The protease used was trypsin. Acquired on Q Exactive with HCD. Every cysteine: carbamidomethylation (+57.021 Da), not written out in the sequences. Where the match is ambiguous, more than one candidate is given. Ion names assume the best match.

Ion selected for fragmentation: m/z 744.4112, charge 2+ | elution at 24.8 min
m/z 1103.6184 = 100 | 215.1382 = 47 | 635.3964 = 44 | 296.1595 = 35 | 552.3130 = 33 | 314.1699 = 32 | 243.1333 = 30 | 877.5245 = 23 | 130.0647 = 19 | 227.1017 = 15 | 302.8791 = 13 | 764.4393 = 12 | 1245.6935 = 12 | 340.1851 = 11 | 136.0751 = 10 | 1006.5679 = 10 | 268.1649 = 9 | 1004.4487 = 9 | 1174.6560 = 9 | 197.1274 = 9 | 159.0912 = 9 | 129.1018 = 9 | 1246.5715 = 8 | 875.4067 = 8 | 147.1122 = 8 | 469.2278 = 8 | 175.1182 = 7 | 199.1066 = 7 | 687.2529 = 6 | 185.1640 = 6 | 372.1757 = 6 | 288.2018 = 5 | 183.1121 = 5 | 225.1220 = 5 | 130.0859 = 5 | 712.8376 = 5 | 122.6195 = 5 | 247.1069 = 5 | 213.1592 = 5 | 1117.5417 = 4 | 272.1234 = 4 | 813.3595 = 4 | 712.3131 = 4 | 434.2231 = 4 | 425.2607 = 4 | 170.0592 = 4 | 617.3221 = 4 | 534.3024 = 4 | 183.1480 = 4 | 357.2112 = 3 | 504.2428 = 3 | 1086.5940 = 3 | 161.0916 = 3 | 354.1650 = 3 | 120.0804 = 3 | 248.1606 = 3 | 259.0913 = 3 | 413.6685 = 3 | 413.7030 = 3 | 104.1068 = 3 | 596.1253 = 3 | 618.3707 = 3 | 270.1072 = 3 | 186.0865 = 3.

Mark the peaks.
175.1182: y1 +R; 288.2018: y2 +L; 425.2607: y3 +H; 635.3964: y5 +PL; 764.4393: y6 +E; 877.5245: y7 +L; 1006.5679: y8 +E; 1103.6184: y9 +P; 552.3130: y9++; 1174.6560: y10 +A; 1245.6935: y11 +A; 243.1333: b2 +EI; 314.1699: b3 +A; 618.3707: y5-NH3; 1086.5940: y9-NH3; 225.1220: b2-H2O; 296.1595: b3-H2O; 215.1382: a2; 199.1066: internal PE-CO; 227.1017: internal PE; 340.1851: internal PEL; 354.1650: internal ELE-H2O; 372.1757: internal ELE; 469.2278: internal PELE

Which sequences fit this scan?
#1 EIAAPELEPLHLR (prob. 0.99)

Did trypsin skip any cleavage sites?
It has none.

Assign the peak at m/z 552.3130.
mz=552.3130; ion=y9++; description=the last 9 residues (PELEPLHLR), charge 2+

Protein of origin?
Titin (Ttn, A2ASS6), residues 1677 to 1689.

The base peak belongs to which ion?
That peak, m/z 1103.6184, is y9: the last 9 residues (PELEPLHLR), charge 1+.